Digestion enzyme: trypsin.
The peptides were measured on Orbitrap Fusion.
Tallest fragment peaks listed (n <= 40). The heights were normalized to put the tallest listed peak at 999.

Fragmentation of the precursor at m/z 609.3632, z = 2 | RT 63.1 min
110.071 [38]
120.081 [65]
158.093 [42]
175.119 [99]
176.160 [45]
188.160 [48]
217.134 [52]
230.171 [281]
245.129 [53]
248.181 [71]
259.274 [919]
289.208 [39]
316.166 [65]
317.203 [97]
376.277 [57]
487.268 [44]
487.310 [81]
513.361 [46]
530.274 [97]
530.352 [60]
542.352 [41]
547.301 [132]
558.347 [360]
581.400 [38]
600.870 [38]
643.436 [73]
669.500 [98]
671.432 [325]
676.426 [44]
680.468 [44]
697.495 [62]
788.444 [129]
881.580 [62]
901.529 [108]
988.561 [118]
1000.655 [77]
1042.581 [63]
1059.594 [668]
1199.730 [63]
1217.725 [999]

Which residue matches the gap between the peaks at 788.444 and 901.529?
Gap of 113.085 observed, consistent with residue mass 113.084 for leucine or isoleucine (L/I).

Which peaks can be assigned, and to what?
175.119 (y1), 547.301 (y5), 788.444 (y8), 901.529 (y9), 317.203 (b1), 487.310 (b3), 558.347 (b4), 671.432 (b5), 158.093 (y1-NH3), 530.274 (y5-NH3), 289.208 (a1), 530.352 (a4), 643.436 (a5), 1217.725 (p), 316.166 (int. PFA), 120.081 (imm. F), 230.171 (intact tag)

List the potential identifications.
[TMT6plex]-SLGAIPFAGR (prob. 0.99)

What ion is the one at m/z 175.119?
m/z 175.119 is y1: the last residue (R), charge 1+.

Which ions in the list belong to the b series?
b1, b3, b4 and b5.